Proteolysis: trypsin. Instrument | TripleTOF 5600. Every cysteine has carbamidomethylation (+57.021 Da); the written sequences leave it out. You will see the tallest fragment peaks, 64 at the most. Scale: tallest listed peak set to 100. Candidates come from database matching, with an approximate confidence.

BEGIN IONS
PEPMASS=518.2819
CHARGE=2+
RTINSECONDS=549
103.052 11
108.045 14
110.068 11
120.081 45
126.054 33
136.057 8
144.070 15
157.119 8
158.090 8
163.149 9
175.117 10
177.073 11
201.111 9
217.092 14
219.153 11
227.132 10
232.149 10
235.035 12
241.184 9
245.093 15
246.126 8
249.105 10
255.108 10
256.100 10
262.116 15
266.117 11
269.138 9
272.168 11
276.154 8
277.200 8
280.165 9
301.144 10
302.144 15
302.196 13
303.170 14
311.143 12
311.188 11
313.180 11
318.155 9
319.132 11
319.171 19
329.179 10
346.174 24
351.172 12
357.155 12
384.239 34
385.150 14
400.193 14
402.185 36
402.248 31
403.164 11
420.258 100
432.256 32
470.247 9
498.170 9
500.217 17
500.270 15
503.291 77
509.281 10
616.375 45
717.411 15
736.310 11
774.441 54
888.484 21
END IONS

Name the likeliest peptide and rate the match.
FNGTLALSGR
Match confidence: confident
Not ruled out: -

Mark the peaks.
120.081 = immonium F | 158.090 = y1-17 | 175.117 = y1 | 245.093 = b2-17 | 262.116 = b2 | 302.144 = y3-17 | 319.132 = b3 | 319.171 = y3 | 329.179 = int ALSG | 403.164 = b4-17 | 432.256 = y4 | 503.291 = y5 | 509.281 = prec-18(2+) | 616.375 = y6 | 717.411 = y7 | 774.441 = y8 | 888.484 = y9

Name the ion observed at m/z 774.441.
m/z 774.441 is due to y8, that is, the last 8 residues (GTLALSGR), charge 1+.

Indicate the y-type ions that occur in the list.
y1, y3, y4, y5, y6, y7, y8 and y9.